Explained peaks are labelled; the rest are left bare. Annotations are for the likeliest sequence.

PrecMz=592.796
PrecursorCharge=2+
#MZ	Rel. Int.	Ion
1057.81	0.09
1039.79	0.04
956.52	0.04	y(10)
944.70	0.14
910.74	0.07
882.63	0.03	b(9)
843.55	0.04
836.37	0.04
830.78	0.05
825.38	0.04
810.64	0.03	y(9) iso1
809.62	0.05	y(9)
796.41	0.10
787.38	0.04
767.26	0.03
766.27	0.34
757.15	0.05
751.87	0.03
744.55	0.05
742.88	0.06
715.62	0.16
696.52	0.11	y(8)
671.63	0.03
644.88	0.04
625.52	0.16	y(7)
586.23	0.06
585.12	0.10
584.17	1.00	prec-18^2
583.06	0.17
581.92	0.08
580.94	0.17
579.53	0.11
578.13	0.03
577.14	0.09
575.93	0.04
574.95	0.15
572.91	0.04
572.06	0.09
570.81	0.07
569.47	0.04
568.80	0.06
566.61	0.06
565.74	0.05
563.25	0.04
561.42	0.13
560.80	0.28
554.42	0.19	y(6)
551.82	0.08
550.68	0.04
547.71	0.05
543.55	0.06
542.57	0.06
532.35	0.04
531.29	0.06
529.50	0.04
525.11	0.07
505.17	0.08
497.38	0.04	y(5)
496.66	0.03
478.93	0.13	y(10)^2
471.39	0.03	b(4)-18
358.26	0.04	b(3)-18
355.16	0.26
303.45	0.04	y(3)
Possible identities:
#1 EVM[+15.9949]LAAGGHGAR [confident, 99%]
PTMs: oxidation on M3
Elemental formula: C48H81N17O16S
Calculated monoisotopic mass: 1183.5768 Da
Matched intensity: 31%
Backbone bonds with an ion: 7 of 11
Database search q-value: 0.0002
Observed mass: 1183.577 Da

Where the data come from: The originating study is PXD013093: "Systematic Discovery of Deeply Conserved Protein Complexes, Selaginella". Origin (species): Selaginella moellendorffii. Co-fractionation mass spectrometry of a native protein extract from the spike moss Selaginella moellendorffii to discover conserved protein complexes. One extract from green tissue was separated by size exclusion chromatography and by a triple-column ion exchange series, and each fraction was analysed by LC-MS/MS. Enzyme: trypsin. Which instrument? Orbitrap Fusion Lumos. Low-resolution MS/MS; allow 0.5 m/z on fragment masses.